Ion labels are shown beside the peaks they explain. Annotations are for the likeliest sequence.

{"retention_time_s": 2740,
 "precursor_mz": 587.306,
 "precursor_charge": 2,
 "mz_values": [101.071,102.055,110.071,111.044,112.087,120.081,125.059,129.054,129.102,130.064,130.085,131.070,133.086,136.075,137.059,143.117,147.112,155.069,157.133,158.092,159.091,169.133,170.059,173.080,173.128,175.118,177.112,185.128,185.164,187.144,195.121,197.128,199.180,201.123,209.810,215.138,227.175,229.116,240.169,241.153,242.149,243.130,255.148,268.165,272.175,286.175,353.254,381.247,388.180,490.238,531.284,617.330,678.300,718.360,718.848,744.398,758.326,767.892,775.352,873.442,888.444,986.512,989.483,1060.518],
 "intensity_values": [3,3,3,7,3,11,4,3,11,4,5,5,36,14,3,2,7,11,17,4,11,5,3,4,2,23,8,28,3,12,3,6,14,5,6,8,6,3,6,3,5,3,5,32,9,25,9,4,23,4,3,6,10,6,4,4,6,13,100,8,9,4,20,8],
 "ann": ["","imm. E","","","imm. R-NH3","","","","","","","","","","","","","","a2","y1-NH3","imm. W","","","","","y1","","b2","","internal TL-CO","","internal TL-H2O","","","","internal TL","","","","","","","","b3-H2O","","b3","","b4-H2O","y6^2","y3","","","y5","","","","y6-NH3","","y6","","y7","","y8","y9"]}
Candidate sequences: {"IATLPGMWER": "99%"}
Modified residues: none | Molecular formula: C53H84N14O14S | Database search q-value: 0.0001 | Protein: Kynurenine--oxoglutarate transaminase 3 (Kyat3, Q71RI9) | Residues whose order the peaks leave open: G6-M7, W8-E9

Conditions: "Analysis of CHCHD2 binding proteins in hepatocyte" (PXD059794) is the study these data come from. The sample analysed here came from Mus musculus. The study seeks proteins that bind CHCHD2 in liver cells. Human CHCHD2 was overexpressed in primary mouse hepatocytes by adenovirus, and lysates were immunoprecipitated with an anti-CHCHD2 antibody or with rabbit IgG as a control. Bound proteins were identified by proteomics. Sample details: material: primary hepatocytes; genotype: overexpression of human CHCHD2 (adenovirus); extract: co-immunoprecipitation eluate. Protease for the digest: trypsin. Instrument: Q Exactive HF.